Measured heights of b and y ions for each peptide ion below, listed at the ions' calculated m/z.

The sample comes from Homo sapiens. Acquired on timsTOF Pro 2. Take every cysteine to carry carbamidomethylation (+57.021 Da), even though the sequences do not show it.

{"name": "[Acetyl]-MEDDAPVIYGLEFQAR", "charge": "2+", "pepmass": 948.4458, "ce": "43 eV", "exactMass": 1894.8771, "peak_mz": [303.101, 374.215, 418.128, 521.283, 533.155, 604.192, 650.326, 701.245, 763.410, 800.313, 820.431, 913.397, 983.495, 1096.579, 1195.647, 1292.700, 1363.737, 1478.764], "y": [58, 29, 43, 53, 88, 100, 33, 30, 41, 41, 41, 54, 68, 32, 46, 26, 17, 57], "label": ["b2+", "y3+", "b3+", "y4+", "b4+", "b5+", "y5+", "b6+", "y6+", "b7+", "y7+", "b8+", "y8+", "y9+", "y10+", "y11+", "y12+", "y13+"]}

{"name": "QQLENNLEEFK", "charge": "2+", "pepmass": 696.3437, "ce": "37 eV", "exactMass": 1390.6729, "peak_mz": [294.181, 552.266, 665.350, 779.393, 893.436, 1022.479, 1135.563, 1245.575], "y": [100, 78, 82, 45, 61, 36, 11, 49], "label": ["y2+", "y4+", "y5+", "y6+", "y7+", "y8+", "y9+", "b10+"]}

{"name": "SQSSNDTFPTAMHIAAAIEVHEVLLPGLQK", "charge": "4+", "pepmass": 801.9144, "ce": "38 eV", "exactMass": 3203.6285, "peak_mz": [216.098, 275.171, 303.130, 445.277, 504.205, 542.330, 567.338, 616.872, 619.232, 655.414, 681.393, 720.279, 737.935, 768.498, 773.454, 808.972, 830.375, 844.491, 867.348, 867.566, 901.033, 922.436, 969.562, 986.957, 996.609, 1035.082, 1121.125, 1133.668, 1169.651, 1232.736, 1243.185, 1275.618, 1351.223, 1361.779, 1380.687, 1474.863], "y": [88, 100, 58, 26, 42, 97, 36, 35, 19, 38, 43, 46, 33, 44, 6, 52, 45, 38, 42, 36, 40, 23, 25, 39, 55, 27, 63, 6, 43, 40, 48, 85, 53, 26, 26, 26], "label": ["b2+", "y2+", "b3+", "y4+", "b5+", "y5+", "y10++", "y11++", "b6+", "y6+", "y12++", "b7+", "y13++", "y7+", "y14++", "y15++", "b16++", "y16++", "b8+", "y8+", "y17++", "b18++", "y18++", "b19++", "y9+", "y19++", "y21++", "y10+", "y22++", "y11+", "y23++", "b24++", "y25++", "y12+", "b26++", "y13+"]}

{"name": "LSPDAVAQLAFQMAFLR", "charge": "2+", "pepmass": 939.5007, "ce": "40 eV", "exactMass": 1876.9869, "peak_mz": [435.271, 484.240, 506.309, 583.309, 637.349, 654.346, 765.408, 782.404, 895.488, 912.476, 966.525, 983.513, 1096.597, 1113.594, 1224.656, 1241.652, 1295.693, 1590.798, 1677.878], "y": [52, 36, 43, 78, 34, 100, 46, 40, 13, 62, 43, 41, 32, 65, 13, 14, 29, 16, 19], "label": ["y3+", "b5+", "y4+", "b6+", "y5+", "b7+", "y6+", "b8+", "b9+", "y7+", "b10+", "y8+", "y9+", "b11+", "y10+", "b12+", "y11+", "b15+", "y15+"]}

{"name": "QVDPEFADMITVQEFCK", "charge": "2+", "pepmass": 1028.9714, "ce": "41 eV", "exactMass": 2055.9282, "peak_mz": [343.161, 454.212, 569.257, 583.254, 711.313, 716.325, 810.381, 911.429, 1024.513, 1033.430, 1146.514, 1155.554, 1341.618], "y": [73, 77, 65, 41, 22, 18, 100, 49, 51, 74, 10, 49, 31], "label": ["b3+", "y3+", "b5+", "y4+", "y5+", "b6+", "y6+", "y7+", "y8+", "b9+", "b10+", "y9+", "y11+"]}

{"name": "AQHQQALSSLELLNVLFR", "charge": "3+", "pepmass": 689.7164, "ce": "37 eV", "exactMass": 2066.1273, "peak_mz": [297.143, 322.187, 435.271, 465.220, 476.236, 534.340, 593.279, 648.383, 653.841, 664.316, 761.467, 777.400, 864.432, 874.551, 951.464, 1003.594, 1064.548, 1116.678, 1193.591, 1203.710, 1290.742, 1306.675, 1403.826], "y": [40, 21, 26, 18, 38, 33, 26, 100, 26, 83, 44, 17, 29, 46, 22, 26, 23, 15, 29, 8, 11, 4, 4], "label": ["b5++", "y2+", "y3+", "b4+", "b9++", "y4+", "b5+", "y5+", "b12++", "b6+", "y6+", "b7+", "b8+", "y7+", "b9+", "y8+", "b10+", "y9+", "b11+", "y10+", "y11+", "b12+", "y12+"]}

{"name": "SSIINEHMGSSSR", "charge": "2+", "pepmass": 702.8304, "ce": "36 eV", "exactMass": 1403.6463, "peak_mz": [288.155, 436.215, 493.237, 515.282, 624.277, 644.325, 761.336, 781.384, 1004.421, 1117.505], "y": [100, 71, 85, 65, 57, 18, 38, 33, 29, 42], "label": ["b3+", "y4+", "y5+", "b5+", "y6+", "b6+", "y7+", "b7+", "y9+", "y10+"]}

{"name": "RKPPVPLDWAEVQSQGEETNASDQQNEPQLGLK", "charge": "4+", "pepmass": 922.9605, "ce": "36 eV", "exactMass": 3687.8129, "peak_mz": [317.218, 328.211, 392.732, 430.302, 513.783, 577.812, 580.832, 655.414, 678.841, 694.888, 758.917, 771.381, 784.456, 866.462, 898.499, 959.495, 979.458, 1026.558, 1043.488, 1074.540, 1131.561, 1167.080, 1210.596, 1356.675], "y": [41, 61, 81, 31, 100, 74, 48, 55, 48, 24, 59, 34, 39, 13, 57, 27, 43, 13, 38, 37, 56, 32, 31, 30], "label": ["y3+", "y6++", "y7++", "y4+", "y9++", "y10++", "b10++", "y6+", "y12++", "b12++", "b13++", "y14++", "y7+", "b15++", "y8+", "b17++", "y18++", "y9+", "y19++", "b19++", "b20++", "b21++", "b22++", "y12+"]}

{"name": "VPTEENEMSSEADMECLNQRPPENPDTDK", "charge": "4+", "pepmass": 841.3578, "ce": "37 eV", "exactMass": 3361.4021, "peak_mz": [363.187, 478.214, 556.261, 575.267, 584.783, 670.304, 705.834, 762.376, 799.347, 842.391, 906.913, 930.387, 972.433, 1012.458, 1017.419, 1029.946, 1065.465, 1104.451, 1129.986, 1168.559, 1173.502, 1217.018, 1233.494, 1419.558, 1583.648], "y": [31, 37, 100, 49, 72, 19, 71, 51, 75, 91, 70, 65, 28, 28, 53, 42, 64, 40, 49, 34, 57, 22, 36, 29, 13], "label": ["y3+", "y4+", "b5+", "y5+", "y10++", "b6+", "y12++", "y13++", "b7+", "y14++", "y15++", "b8+", "y16++", "y9+", "b9+", "y17++", "y18++", "b10+", "y19++", "y10+", "y20++", "y21++", "b11+", "b13+", "y27++"]}

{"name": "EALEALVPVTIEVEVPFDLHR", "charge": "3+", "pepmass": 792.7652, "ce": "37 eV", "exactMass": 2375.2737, "peak_mz": [201.087, 312.178, 314.171, 344.182, 425.262, 443.214, 514.251, 540.289, 556.298, 620.820, 627.335, 726.403, 784.410, 825.946, 875.480, 883.478, 932.022, 967.541, 1012.521, 1023.572, 1032.062, 1111.589, 1240.632, 1353.716, 1454.764, 1650.885], "y": [94, 43, 34, 49, 50, 60, 35, 30, 21, 50, 60, 54, 100, 69, 49, 34, 57, 46, 27, 17, 51, 26, 43, 17, 14, 28], "label": ["b2+", "y2+", "b3+", "y5++", "y3+", "b4+", "b5+", "y4+", "y9++", "y10++", "b6+", "b7+", "y6+", "y14++", "y15++", "y7+", "y16++", "y17++", "y8+", "b10+", "y18++", "y9+", "y10+", "y11+", "y12+", "y14+"]}

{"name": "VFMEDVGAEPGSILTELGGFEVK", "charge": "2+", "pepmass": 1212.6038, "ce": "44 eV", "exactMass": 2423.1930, "peak_mz": [378.185, 579.314, 622.254, 636.335, 721.323, 778.344, 849.381, 978.424, 1092.594, 1205.678, 1292.710, 1446.784, 1575.826], "y": [87, 78, 100, 75, 42, 75, 88, 77, 65, 59, 64, 35, 80], "label": ["b3+", "y5+", "b5+", "y6+", "b6+", "b7+", "b8+", "b9+", "y10+", "y11+", "y12+", "y14+", "y15+"]}